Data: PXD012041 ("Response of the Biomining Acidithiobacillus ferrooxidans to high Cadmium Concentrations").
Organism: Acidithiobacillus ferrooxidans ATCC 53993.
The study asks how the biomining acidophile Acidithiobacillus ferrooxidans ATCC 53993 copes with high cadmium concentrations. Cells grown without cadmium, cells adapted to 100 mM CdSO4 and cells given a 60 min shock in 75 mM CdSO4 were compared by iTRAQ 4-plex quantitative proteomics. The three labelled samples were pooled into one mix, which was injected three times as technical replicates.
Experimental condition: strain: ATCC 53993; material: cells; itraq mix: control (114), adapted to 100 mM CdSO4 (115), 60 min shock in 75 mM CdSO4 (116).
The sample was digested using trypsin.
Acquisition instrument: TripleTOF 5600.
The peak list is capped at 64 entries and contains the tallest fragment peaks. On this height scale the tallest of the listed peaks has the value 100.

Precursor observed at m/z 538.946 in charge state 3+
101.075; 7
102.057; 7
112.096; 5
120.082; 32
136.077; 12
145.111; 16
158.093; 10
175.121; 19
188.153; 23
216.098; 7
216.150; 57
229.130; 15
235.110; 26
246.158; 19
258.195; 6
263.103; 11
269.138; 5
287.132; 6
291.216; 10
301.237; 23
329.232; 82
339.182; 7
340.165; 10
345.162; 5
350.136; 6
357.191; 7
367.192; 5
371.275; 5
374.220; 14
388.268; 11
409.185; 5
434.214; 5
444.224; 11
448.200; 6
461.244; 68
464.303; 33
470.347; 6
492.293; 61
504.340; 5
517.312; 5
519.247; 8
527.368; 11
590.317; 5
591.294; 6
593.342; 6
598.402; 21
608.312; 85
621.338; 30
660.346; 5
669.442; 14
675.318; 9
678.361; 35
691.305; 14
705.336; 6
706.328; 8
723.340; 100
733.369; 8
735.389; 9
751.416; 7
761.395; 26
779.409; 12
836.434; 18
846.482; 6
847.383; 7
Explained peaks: 175.121 -> y1 +R | 246.158 -> y2 +A | 374.220 -> y3 +Q | 461.244 -> y4 +S | 608.312 -> y5 +F | 723.340 -> y6 +D | 836.434 -> y7 +L | 216.150 -> b1 +[iTRAQ4plex]-A | 329.232 -> b2 +I | 492.293 -> b3 +Y | 621.338 -> b4 +E | 678.361 -> b5 +G | 779.409 -> b6 +T | 158.093 -> y1-17 | 229.130 -> y2-17 | 357.191 -> y3-17 | 444.224 -> y4-17 | 590.317 -> y5-18 | 591.294 -> y5-17 | 705.336 -> y6-18 | 706.328 -> y6-17 | 660.346 -> b5-18 | 761.395 -> b6-18 | 188.153 -> a1 | 301.237 -> a2 | 464.303 -> a3 | 593.342 -> a4 | 751.416 -> a6 | 216.098 -> internal-SQ | 235.110 -> internal-FS | 263.103 -> internal-DF | 350.136 -> internal-YEG | 102.057 -> imm E | 120.082 -> imm F | 136.077 -> imm Y | 145.111 -> whole tag
Proposed peptide: [iTRAQ4plex]-AIYEGTLDFSQAR [0.99]
Modifications: an iTRAQ 4-plex tag on the N-terminus
Calculated mass: 1613.8171 Da
Explained intensity: 80%
Source protein: 1-(5-phosphoribosyl)-5-[(5-phosphoribosylamino)methylideneamino] imidazole-4-carboxamide isomerase (hisA, B5EQF1)
Location: 225-237
Precursor neutral mass: 1613.816 Da